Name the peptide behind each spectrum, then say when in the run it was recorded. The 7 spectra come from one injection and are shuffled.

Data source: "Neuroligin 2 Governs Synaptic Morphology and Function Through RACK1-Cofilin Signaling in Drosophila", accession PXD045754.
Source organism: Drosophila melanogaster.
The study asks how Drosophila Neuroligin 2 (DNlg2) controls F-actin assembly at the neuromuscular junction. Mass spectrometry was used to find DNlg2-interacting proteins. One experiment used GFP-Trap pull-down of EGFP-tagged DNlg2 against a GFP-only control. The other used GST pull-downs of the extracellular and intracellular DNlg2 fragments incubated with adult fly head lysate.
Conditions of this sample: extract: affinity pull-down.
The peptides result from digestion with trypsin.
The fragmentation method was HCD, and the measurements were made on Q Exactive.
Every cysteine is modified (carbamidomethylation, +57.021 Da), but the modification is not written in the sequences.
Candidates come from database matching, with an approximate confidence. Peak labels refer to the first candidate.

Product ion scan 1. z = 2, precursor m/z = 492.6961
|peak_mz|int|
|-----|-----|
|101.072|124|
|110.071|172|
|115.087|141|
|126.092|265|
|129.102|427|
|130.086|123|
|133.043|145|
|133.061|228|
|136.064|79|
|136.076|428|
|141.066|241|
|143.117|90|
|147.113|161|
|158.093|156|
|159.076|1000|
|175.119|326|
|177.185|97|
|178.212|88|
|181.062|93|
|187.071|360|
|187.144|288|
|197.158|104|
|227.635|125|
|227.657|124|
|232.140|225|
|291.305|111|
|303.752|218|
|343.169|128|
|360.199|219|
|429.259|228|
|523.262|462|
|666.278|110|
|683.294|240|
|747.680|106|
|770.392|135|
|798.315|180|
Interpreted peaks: y1 (175.119); y2 (232.140); y3 (360.199); y4 (523.262); y5 (683.294); y6 (798.315); b2 (187.071); y1-NH3 (158.093); y3-NH3 (343.169); a2 (159.076); Q immonium (101.072); C(cam) immonium (133.043); Y immonium (136.076)
Top candidate: DADCYQGR, firm
Recorded at 12.3 min

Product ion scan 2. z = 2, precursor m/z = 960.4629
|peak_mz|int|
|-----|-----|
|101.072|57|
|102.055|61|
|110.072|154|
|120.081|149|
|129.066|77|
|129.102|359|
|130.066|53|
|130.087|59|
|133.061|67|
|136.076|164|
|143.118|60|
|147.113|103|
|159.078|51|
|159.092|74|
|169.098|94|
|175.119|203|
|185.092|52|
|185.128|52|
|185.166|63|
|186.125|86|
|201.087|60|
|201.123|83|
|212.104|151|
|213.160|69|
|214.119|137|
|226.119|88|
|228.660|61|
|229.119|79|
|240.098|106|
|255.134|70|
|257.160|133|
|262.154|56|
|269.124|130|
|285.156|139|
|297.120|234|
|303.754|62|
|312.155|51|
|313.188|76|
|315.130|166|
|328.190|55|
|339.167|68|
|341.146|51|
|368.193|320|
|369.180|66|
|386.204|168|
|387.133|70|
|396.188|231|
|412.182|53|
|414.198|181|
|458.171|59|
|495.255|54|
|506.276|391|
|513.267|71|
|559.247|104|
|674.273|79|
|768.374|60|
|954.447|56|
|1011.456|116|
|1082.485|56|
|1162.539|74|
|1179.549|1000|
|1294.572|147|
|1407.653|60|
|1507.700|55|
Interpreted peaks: y1 (175.119); y2 (262.154); y4 (506.276); y6 (768.374); y9 (1011.456); y10 (1082.485); y11 (1179.549); y12 (1294.572); y13 (1407.653); b2 (201.087); b4 (315.130); b5 (414.198); b6 (513.267); b3-H2O (240.098); b4-H2O (297.120); b5-H2O (396.188); b6-H2O (495.255); a1 (102.055); a5 (386.204); internal AG-CO (101.072); internal AG (129.066); internal PA (169.098); internal VI-CO (185.166); internal ID-CO (201.123); internal VI (213.160); internal GGV (214.119); internal PAG (226.119); internal ID (229.119); internal AGGV (285.156); internal GGVV (313.188); internal DPAG (341.146); internal PAGGE (412.182); F immonium (120.081)
Top candidate: EAGGVVIDPAGGEFDIMSR, firm
Recorded at 52.8 min

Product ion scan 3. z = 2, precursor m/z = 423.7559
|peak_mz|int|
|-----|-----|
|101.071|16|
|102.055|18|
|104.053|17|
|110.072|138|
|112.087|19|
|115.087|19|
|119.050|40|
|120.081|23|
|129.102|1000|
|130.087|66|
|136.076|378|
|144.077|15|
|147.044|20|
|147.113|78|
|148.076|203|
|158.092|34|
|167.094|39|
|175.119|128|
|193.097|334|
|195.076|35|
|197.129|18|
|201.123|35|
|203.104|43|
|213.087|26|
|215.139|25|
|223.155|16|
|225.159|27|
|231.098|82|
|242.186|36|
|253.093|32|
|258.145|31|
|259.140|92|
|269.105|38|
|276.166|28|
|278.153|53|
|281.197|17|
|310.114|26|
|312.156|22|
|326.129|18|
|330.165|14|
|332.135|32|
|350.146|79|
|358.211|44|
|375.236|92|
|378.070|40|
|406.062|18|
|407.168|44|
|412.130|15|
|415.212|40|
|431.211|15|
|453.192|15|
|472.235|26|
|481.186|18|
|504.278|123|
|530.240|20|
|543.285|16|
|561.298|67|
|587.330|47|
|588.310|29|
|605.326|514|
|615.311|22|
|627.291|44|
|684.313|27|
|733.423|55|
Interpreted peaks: y1 (175.119); y2 (276.166); y3 (375.236); y4 (504.278); y5 (605.326); y6 (733.423); b2 (242.186); y1-NH3 (158.092); y2-NH3 (259.140); y3-NH3 (358.211); b2-NH3 (225.159); internal TEV-H2O (312.156); internal TEV (330.165); E immonium (102.055); R-NH3 immonium (112.087)
Top candidate: LKTEVTR, firm
Recorded at 15.1 min

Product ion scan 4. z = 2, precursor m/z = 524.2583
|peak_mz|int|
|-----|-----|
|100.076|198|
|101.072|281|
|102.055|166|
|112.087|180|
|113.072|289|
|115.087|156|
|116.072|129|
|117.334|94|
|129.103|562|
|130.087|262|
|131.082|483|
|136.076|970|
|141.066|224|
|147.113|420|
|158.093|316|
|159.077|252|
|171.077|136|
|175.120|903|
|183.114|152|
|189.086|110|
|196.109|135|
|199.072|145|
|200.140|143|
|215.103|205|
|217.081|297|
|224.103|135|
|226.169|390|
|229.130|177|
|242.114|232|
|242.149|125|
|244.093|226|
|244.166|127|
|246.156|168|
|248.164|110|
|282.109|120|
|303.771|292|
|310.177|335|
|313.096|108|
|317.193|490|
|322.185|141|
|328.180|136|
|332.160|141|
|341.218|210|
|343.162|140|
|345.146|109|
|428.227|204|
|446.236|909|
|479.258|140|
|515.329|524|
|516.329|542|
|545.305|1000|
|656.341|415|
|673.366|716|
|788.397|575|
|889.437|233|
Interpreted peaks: y1 (175.120); y2 (246.156); y3 (317.193); y4 (446.236); y5 (545.305); y6 (673.366); y7 (788.397); y8 (889.437); b2 (159.077); y1-NH3 (158.093); y2-NH3 (229.130); y4-H2O (428.227); y6-NH3 (656.341); y6-H2O++ (328.180); b2-H2O (141.066); b3-H2O (242.114); a2 (131.082); internal TD-CO (189.086); internal TD-H2O (199.072); internal TD (217.081); internal DQ (244.093); internal DQV (343.162); Q immonium (101.072); E immonium (102.055); R-NH3 immonium (112.087)
Top candidate: GTTDQVEAAR, firm
Recorded at 14.2 min

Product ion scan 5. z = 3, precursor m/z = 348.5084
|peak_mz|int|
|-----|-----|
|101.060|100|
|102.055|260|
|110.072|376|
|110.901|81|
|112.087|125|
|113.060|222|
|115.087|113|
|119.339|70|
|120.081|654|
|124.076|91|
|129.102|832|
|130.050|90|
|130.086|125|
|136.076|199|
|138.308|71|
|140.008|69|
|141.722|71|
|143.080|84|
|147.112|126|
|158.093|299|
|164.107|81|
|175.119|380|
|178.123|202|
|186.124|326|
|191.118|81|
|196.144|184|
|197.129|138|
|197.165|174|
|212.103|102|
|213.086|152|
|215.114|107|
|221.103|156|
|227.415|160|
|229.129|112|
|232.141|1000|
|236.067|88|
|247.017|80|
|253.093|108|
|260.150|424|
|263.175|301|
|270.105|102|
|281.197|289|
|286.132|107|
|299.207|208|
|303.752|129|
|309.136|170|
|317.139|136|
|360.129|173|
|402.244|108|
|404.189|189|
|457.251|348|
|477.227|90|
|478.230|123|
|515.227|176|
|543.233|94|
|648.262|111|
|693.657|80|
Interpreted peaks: y1 (175.119); y2 (232.141); y4 (404.189); y6 (648.262); b2 (186.124); b3 (299.207); y1-NH3 (158.093); y2-NH3 (215.114); y5-H2O (515.227); b3-H2O (281.197); E immonium (102.055); R-NH3 immonium (112.087)
Top candidate: GKLPDEGDGR, firm
Recorded at 15.1 min

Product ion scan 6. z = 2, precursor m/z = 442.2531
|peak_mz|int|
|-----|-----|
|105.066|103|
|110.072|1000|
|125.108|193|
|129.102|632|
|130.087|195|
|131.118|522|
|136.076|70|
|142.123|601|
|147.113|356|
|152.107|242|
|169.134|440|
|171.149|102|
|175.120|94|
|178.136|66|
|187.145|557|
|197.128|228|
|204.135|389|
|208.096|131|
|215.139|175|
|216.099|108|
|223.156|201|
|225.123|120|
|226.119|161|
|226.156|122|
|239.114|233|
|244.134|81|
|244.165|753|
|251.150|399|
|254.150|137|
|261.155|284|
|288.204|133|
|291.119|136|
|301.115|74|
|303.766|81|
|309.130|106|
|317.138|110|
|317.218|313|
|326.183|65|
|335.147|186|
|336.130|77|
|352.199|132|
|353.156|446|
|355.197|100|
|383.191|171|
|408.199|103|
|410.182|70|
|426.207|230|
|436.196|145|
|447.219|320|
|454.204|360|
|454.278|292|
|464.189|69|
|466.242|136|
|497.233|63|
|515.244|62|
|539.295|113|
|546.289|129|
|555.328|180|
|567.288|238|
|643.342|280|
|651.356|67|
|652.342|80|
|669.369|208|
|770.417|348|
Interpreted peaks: y1 (147.113); y2 (204.135); y3 (317.218); y4 (454.278); y5 (555.328); y6 (669.369); y7 (770.417); b2 (215.139); b5 (567.288); y1-H2O (129.102); y1-NH3 (130.087); y6-H2O (651.356); y6-NH3 (652.342); y6-H2O++ (326.183); b2-H2O (197.128); a2 (187.145); a5 (539.295); internal NTH-H2O (335.147); internal THL (352.199); internal NTH (353.156); internal TNTH (454.204); internal NTHL (466.242); H immonium (110.072)
Top candidate: LTNTHLGK, firm
Recorded at 15.0 min

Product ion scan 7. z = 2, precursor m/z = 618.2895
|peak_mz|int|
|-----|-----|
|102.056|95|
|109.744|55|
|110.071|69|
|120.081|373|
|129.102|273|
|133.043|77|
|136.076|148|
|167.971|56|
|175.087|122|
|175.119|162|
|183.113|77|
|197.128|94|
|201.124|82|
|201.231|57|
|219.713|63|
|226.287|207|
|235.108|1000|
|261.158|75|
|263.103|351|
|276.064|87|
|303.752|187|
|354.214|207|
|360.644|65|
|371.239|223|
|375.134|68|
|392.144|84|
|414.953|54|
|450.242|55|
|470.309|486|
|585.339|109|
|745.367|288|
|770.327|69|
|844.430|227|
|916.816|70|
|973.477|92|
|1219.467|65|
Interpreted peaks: y1 (175.119); y3 (371.239); y4 (470.309); y5 (585.339); y6 (745.367); y7 (844.430); y8 (973.477); b2 (263.103); b3 (392.144); y3-NH3 (354.214); a2 (235.108); internal VP (197.128); internal CD (276.064); internal VCD (375.134); E immonium (102.056); F immonium (120.081); C(cam) immonium (133.043)
Top candidate: DFEVCDVPVR, firm
Recorded at 44.6 min